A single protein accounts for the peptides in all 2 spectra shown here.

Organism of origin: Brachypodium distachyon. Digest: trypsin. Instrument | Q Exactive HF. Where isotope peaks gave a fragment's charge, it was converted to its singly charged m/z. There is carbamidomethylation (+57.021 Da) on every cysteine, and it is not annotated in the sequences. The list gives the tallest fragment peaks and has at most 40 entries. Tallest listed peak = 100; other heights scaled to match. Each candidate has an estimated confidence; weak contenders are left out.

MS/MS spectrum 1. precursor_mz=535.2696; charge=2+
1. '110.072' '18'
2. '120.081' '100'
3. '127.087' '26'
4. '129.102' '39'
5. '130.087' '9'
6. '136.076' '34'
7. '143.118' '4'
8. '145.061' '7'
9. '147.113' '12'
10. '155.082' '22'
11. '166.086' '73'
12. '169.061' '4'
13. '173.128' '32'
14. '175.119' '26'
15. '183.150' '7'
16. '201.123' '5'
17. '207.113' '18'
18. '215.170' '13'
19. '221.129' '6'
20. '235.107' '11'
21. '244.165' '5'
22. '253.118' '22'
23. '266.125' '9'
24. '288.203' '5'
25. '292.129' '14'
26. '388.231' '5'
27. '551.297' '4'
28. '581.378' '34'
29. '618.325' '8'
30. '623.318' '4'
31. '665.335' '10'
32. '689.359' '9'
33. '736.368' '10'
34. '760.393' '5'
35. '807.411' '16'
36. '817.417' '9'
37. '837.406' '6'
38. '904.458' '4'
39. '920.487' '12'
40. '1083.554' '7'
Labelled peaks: 166.09 -> y1 +F, 253.12 -> y2 +S, 618.33 -> b5, 689.36 -> b6 +A, 760.39 -> b7 +A, 817.42 -> b8 +G, 904.46 -> b9 +S, 235.11 -> y2-H2O, 292.13 -> y3-H2O, 120.08 -> F immonium
Candidate: KFVENAAGSF (0.99)

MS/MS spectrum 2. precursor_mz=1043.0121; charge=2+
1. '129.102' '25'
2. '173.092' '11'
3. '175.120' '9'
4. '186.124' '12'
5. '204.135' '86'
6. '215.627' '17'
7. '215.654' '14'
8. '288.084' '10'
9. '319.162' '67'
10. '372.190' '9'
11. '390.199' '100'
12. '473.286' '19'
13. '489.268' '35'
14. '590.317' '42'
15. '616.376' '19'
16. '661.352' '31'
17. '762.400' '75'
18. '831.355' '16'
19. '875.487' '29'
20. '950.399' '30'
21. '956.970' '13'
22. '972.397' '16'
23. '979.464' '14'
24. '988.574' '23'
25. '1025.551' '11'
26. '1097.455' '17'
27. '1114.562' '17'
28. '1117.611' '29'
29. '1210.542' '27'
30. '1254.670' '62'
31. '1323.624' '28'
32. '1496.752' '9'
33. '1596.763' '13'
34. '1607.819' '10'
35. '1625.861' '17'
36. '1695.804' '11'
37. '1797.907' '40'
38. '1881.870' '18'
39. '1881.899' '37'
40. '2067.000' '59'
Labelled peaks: 204.14 -> y2 +GK, 319.16 -> y3 +D, 390.20 -> y4 +A, 489.27 -> y5 +V, 590.32 -> y6 +T, 661.35 -> y7 +A, 762.40 -> y8 +T, 875.49 -> y9 +I, 988.57 -> y10 +L, 1117.61 -> y11 +Q[Deamidated], 1254.67 -> y12 +H, 1625.86 -> y16, 1797.91 -> y18 +GD, 956.97 -> y19^2 +D, 173.09 -> b2 +TA, 831.36 -> b9, 1097.46 -> b11 +HQ[Deamidated], 1210.54 -> b12 +L, 1323.62 -> b13 +I, 1596.76 -> b16 +TAT, 1695.80 -> b17 +V, 1881.87 -> b19 +AD, 129.10 -> y1-H2O, 186.12 -> y2-H2O, 372.19 -> y4-H2O, 950.40 -> b10-H2O, 288.08 -> DGD internal
Candidate: TADGDEGGKHQ[Deamidated]LITATVADGK (0.99)

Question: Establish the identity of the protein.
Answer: 23 kDa subunit of oxygen evolving system of photosystem II (LOC100827919, I1H3Y8).

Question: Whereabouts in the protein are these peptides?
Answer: TADGDEGGKHQLITATVADGK (202-222), KFVENAAGSF (241-250).

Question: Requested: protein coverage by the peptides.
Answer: They cover 12% of the protein, 31 of its 253 residues.